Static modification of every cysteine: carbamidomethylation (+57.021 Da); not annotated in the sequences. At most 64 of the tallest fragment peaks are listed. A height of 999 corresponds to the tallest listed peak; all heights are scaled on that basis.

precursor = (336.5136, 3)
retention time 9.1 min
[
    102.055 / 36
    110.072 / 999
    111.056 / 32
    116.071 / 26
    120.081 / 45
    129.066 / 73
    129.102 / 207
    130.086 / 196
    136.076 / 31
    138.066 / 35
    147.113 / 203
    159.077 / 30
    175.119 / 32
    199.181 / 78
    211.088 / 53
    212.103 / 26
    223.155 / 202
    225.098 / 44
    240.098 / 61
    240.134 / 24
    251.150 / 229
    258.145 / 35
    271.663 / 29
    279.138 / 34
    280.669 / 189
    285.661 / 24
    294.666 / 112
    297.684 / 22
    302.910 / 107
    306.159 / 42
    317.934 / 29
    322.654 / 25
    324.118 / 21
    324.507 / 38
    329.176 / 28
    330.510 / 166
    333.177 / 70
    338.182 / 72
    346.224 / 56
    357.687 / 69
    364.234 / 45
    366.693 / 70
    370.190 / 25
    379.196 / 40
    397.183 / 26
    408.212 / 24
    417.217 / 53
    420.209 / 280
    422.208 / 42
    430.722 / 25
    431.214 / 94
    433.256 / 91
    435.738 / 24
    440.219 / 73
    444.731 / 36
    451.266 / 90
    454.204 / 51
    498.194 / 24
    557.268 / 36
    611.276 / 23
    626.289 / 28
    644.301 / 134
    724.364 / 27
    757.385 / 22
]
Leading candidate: HLISHSGEK, probability 99%
Share of listed intensity explained: 73%
Bonds covered: 8 of 8
Species: Homo sapiens
Measured neutral mass: 1006.519 Da
Matched peaks: 102.06 immonium E; 110.07 immonium H; 129.10 y1-H2O; 130.09 y1-NH3; 147.11 y1; 223.16 a2; 225.10 internal-SH; 251.15 b2; 258.15 y2-H2O; 279.14 y5++; 285.66 b5-H2O++; 294.67 b5++; 322.65 y6++; 329.18 b6-H2O++; 330.51 parent-H2O+++; 333.18 y3; 338.18 b6++; 346.22 b3-H2O; 357.69 b7-H2O++; 364.23 b3; 366.69 b7++; 370.19 y7-H2O++; 379.20 y7++; 420.21 y4; 422.21 b8-H2O++; 431.21 b8++; 433.26 b4-H2O; 435.74 y8++; 451.27 b4; 557.27 y5; 626.29 y6-H2O; 644.30 y6; 757.39 y7

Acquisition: Sample from Homo sapiens. Experimental condition: strain: U2OS; material: cells; method: Q Exactive HF; fraction: F1. Proteolysis: trypsin. Acquired with HCD fragmentation.